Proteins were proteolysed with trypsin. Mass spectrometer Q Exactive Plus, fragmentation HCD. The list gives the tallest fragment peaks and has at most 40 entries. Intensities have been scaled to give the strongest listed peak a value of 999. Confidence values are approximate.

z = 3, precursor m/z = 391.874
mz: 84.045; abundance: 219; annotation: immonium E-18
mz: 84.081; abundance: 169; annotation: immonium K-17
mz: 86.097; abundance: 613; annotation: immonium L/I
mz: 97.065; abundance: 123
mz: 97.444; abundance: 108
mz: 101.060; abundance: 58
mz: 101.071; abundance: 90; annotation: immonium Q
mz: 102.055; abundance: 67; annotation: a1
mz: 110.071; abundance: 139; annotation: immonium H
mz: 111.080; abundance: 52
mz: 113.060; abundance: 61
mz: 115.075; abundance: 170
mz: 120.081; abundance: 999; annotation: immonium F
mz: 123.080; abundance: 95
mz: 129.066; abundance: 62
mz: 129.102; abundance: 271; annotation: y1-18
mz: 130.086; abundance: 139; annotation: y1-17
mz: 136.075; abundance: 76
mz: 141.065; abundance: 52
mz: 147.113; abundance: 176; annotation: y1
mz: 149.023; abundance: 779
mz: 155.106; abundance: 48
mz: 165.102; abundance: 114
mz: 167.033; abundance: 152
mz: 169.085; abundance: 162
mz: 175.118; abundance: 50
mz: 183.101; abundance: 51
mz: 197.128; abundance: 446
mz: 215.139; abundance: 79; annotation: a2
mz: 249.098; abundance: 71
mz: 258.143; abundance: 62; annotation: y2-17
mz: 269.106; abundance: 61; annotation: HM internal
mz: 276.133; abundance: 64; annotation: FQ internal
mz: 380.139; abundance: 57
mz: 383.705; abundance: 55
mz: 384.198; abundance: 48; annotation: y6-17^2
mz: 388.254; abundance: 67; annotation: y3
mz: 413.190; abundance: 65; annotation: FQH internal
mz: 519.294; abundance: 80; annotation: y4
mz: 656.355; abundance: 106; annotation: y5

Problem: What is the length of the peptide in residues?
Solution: Residue count: 9.

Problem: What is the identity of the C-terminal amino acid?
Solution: It is lysine (K).

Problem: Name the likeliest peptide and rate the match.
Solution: ELFQHMLQK
Certainty: confident

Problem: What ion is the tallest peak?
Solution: At m/z 120.081: immonium F, corresponding to the immonium ion of phenylalanine.

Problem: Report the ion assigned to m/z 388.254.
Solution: Ion: y3. m/z: 388.254. Corresponds to the last 3 residues (LQK), charge 1+.

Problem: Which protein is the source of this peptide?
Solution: Alpha-tubulin N-acetyltransferase 1 (Atat1, Q8K341), residues 138 to 146.

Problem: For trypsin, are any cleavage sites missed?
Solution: None.